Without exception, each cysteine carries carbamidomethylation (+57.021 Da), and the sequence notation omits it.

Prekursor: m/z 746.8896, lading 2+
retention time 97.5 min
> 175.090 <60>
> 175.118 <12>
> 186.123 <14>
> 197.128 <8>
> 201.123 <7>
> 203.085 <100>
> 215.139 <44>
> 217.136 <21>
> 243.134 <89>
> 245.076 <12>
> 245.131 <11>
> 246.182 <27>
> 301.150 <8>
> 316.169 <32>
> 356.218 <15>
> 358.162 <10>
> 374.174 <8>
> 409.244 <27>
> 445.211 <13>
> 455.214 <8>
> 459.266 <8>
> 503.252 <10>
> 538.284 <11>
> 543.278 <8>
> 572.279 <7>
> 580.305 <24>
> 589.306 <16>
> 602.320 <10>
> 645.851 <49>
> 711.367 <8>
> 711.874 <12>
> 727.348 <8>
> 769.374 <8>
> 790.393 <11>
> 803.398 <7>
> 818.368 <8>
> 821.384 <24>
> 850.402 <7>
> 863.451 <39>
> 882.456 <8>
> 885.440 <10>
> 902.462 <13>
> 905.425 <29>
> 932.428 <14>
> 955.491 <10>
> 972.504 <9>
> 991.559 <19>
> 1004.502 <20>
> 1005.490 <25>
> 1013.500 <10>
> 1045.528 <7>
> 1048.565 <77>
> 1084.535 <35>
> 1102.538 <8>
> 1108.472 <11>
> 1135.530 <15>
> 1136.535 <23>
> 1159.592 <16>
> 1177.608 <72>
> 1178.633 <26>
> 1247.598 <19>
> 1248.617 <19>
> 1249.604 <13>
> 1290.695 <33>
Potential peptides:
  AMIEGKDPLEYVK: 0.99
Formula: C67H109N15O21S | Intensity explained: 68% | Bond coverage: 8 of 12
Identified fragments: y_2 = 246.18 | y_3 = 409.24 | y_4 = 538.28 | y_7 = 863.45 | y_9 = 1048.57 | y_10 = 1177.61 | y_10²⁺ = 589.31 | y_11 = 1290.70 | y_11²⁺ = 645.85 | y_12²⁺ = 711.37 | b_2 = 203.09 | b_3 = 316.17 | b_4 = 445.21 | b_9 = 955.49 | b_10 = 1084.54 | b_11 = 1247.60 | y_10-H2O = 1159.59 | y_10-H2O²⁺ = 580.31 | b_7-H2O = 727.35 | a_2 = 175.09 | int. GK = 186.12 | int. IE-CO = 215.14 | int. MI-CO = 217.14 | int. IE = 243.13 | int. MI = 245.13 | int. GKD = 301.15 | int. MIE = 374.17 | int. DPLE = 455.21 | int. PLEY = 503.25 | int. PLEYV = 602.32 | y_12²⁺ 13C = 711.87

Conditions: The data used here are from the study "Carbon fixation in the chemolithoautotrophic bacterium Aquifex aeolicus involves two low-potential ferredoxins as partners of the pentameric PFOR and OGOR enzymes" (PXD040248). Sample species: Aquifex aeolicus. Sample details: strain: VF5; material: cells; medium: SME mineral medium with thiosulfate under H2/CO2; time: late exponential phase; extract: total protein extract (5% SDS), S-Trap digestion. Enzymatic digestion was performed using trypsin. MS instrument: Q Exactive | fragmentation: HCD.